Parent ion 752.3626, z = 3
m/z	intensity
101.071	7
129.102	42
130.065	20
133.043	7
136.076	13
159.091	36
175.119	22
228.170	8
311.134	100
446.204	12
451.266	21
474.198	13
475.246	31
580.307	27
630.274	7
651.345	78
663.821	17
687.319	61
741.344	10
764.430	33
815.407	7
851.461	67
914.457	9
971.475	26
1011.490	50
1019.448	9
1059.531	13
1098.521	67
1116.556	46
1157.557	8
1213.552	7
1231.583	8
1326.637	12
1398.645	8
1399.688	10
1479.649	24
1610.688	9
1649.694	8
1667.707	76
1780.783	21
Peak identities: 175.119 [y1 +R], 451.266 [y3 +YI], 580.307 [y4 +E], 651.345 [y5 +A], 764.430 [y6 +L], 851.461 [y7 +S], 1011.490 [y8 +C[Carbamidomethyl]], 1098.521 [y9 +S], 1398.645 [y12 +GGW], 228.170 [b2 +KV], 914.457 [b9], 971.475 [b10 +G], 1157.557 [b11 +W], 630.274 [internal-PTSNTE], 133.043 [immonium C(cam)], 136.076 [immonium Y], 159.091 [immonium W]
Peptide matches:
#1 KVPTSNTEGGWSC[Carbamidomethyl]SLAEYIR (99%)
Molecular formula: C97H151N27O33S
Theoretical neutral mass: 2254.0688 Da
Error: -1.3 ppm
Share of listed intensity explained: 46%
Bond coverage: 12 of 19
Measured neutral mass: 2254.066 Da
Order not shown by the fragments: K1-V2, P3-E8, Y18-I19

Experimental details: Proteolysis was carried out with trypsin. MS/MS acquired on Orbitrap Fusion Lumos.